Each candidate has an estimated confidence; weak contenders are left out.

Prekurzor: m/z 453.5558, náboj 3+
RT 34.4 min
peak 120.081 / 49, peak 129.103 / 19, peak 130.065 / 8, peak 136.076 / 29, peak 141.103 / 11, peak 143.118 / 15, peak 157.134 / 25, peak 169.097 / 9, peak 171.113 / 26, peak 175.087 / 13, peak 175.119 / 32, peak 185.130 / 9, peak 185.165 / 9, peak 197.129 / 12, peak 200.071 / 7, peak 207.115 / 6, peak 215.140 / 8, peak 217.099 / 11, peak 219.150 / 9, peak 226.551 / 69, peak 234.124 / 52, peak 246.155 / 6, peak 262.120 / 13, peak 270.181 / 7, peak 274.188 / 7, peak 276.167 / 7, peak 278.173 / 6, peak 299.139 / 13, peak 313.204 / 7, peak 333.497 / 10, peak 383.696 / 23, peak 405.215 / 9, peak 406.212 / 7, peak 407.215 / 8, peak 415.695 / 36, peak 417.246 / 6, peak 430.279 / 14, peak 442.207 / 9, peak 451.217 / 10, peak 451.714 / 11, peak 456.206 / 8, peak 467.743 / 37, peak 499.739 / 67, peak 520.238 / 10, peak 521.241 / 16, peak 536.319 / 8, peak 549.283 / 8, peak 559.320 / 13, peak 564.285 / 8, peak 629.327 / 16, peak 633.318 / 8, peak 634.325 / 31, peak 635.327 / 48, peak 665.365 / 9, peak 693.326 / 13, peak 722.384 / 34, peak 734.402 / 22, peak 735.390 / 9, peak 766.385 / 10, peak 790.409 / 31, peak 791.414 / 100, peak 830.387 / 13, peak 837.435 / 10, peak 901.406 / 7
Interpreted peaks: 499.739 is y8++ | 234.124 is a2 | 120.081 is immonium F | 467.743 is y8-CH4SO++ | 415.695 is y6++ | 175.119 is y1 | 383.696 is y6-CH4SO++ | 629.327 is y5-CH4SO | 262.120 is b2 | 693.326 is y5 | 830.387 is y6 | 451.217 is y7++ | 333.497 is y8+++ | 766.385 is y6-CH4SO | 442.207 is y7-H2O++ | 564.285 is y4 | 549.283 is y9++ | 417.246 is y3
Matches:
  NFVPAHEM[Oxidation]IER | 0.99
PTMs: oxidation on M8
Formula: C59H91N17O18S
Bond coverage: 8 of 10
Precursor neutral mass: 1357.646 Da
Residues whose order the peaks leave open: N1-F2, I9-E10

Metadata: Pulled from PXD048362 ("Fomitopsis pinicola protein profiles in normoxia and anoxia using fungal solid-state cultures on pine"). Taxonomy: Fomitopsis pinicola. Enzymatic digestion was performed using trypsin. Instrument | Orbitrap Exploris 480.